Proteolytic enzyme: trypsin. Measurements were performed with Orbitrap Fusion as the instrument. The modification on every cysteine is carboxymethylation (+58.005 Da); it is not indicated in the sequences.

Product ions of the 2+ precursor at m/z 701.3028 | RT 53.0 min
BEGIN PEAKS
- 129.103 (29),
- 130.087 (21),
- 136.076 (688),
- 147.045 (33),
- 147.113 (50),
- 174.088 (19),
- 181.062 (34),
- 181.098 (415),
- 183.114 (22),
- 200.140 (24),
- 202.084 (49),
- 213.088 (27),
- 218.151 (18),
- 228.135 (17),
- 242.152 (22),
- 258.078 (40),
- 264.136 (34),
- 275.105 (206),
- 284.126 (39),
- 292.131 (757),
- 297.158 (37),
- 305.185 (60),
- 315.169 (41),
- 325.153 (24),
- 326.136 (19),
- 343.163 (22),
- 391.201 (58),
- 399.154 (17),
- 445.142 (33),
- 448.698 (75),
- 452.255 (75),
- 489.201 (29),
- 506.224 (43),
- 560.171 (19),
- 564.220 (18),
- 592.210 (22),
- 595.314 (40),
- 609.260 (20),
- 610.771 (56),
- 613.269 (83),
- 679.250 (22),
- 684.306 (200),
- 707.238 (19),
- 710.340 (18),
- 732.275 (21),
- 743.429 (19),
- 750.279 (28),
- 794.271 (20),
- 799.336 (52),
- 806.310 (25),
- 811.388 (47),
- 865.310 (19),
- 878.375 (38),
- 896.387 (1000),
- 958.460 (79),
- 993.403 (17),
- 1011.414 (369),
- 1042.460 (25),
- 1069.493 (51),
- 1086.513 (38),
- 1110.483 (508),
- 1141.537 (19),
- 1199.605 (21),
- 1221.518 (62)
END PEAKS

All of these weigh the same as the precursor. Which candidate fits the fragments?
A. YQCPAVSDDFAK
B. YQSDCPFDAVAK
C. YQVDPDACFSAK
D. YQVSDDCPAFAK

Answer: C (YQVDPDACFSAK). The counts of b and y ions that match are 4 for A, 4 for B, 14 for C and 6 for D.

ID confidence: 0.99
Fragment annotation:
- y1, 147.113
- y2, 218.151
- y3, 305.185
- y4, 452.255
- y5, 613.269
- y6, 684.306
- y7, 799.336
- y8, 896.387
- y8²⁺, 448.698
- y9, 1011.414
- y10, 1110.483
- b2, 292.131
- b3, 391.201
- b4, 506.224
- y1-H2O, 129.103
- y1-NH3, 130.087
- y2-H2O, 200.140
- y8-H2O, 878.375
- y9-H2O, 993.403
- y11-NH3, 1221.518
- y11-H2O²⁺, 610.771
- b2-NH3, 275.105
- b4-NH3, 489.201
- a2, 264.136
- internal DP, 213.088
- internal QV, 228.135
- internal PDA, 284.126
- internal QVD, 343.163
- internal DPDA, 399.154
- internal PDAC, 445.142
- internal PDACF, 592.210
- immonium Y, 136.076